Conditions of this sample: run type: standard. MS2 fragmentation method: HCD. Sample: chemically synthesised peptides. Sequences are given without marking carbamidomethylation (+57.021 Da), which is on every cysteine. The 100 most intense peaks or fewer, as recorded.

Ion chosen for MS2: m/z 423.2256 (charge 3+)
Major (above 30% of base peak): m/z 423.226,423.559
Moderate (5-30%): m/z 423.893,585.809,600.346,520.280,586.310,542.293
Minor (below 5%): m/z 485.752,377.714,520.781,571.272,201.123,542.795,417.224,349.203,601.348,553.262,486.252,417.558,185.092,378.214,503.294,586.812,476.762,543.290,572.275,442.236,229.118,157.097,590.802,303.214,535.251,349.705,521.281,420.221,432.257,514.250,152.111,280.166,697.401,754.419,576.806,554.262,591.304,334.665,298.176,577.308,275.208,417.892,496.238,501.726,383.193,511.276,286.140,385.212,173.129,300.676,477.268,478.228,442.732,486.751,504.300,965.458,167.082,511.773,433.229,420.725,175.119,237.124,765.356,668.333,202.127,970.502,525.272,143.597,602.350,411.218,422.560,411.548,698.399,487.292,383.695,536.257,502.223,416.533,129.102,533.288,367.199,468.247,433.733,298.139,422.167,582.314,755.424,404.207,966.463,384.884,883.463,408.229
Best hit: PSLSEGPPAEKR
Certainty: 99%
Mods: none; Elemental formula: C54H90N16O19; Precursor error: -1.5 ppm; Precursor neutral mass: 1266.655 Da
Matched peaks:
ion	m/z
y2-NH3++	143.597
y2++	152.111
a2	157.097
b2-H2O	167.082
SL-CO internal	173.129
y1	175.119
b2	185.092
SL internal	201.123
SL internal 13C	202.127
b3-H2O	280.166
PAE internal	298.139
b3	298.176
y5++	300.676
y2	303.214
y6++	349.203
y6++ 13C	349.705
b4-H2O	367.199
y7++	377.714
y7++ 13C	378.214
b4	385.212
precursor-H2O+++	417.224
precursor-H2O+++ 13C	417.558
precursor-H2O+++ 13C2	417.892
precursor+++	423.226
precursor+++ 13C	423.559
precursor+++ 13C2	423.893
y3	432.257
y8-H2O++	433.229
y8-H2O++ 13C	433.733
y8++	442.236
y9++	485.752
a5	486.252
b5-H2O	496.238
y4	503.294
y4 13C	504.300
b5	514.250
y10-H2O++	533.288
y10++	542.293
y10++ 13C	542.795
b6-H2O	553.262
b6-H2O 13C	554.262
b6	571.272
b6 13C	572.275
y11-H2O++	576.806
y11-H2O++ 13C	577.308
y11++	585.809
y11++ 13C	586.310
y11++ 13C2	586.812
y5	600.346
y5 13C	601.348
y5 13C2	602.350
y6	697.401
y6 13C	698.399
y7	754.419
y7 13C	755.424
y8	883.463
b10	965.458
b10 13C	966.463
y9	970.502